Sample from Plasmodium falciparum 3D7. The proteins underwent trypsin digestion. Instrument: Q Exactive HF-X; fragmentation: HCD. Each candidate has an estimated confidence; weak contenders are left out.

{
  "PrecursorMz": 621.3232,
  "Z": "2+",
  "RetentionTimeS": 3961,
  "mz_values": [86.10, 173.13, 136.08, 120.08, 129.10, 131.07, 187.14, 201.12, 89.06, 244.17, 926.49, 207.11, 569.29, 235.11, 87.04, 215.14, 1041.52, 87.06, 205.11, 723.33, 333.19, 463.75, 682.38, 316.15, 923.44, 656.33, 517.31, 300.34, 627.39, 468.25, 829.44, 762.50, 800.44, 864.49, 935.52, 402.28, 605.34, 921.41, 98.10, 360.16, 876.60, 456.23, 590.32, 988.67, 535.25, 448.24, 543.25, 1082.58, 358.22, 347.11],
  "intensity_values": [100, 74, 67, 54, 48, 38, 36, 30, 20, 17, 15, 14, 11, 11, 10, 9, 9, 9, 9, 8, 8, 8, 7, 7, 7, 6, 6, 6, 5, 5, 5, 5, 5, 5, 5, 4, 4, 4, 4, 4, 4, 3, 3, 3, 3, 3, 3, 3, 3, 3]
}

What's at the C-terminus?
Lysine, written K.

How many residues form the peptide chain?
Peptide length = 11 residues.

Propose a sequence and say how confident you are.
#1 SLDPFLTYASK - 99%

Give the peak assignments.
imm(L/I): 86.10
a2: 173.13
imm(Y): 136.08
imm(F): 120.08
y1-H2O: 129.10
internal LT-CO: 187.14
b2: 201.12
y8: 926.49
internal YA-CO: 207.11
y5: 569.29
internal YA: 235.11
internal LT: 215.14
y9: 1041.52
y8 2+: 463.75
y6: 682.38
b3: 316.15
y4: 468.25
y7: 829.44
internal DPF: 360.16
internal PFL: 358.22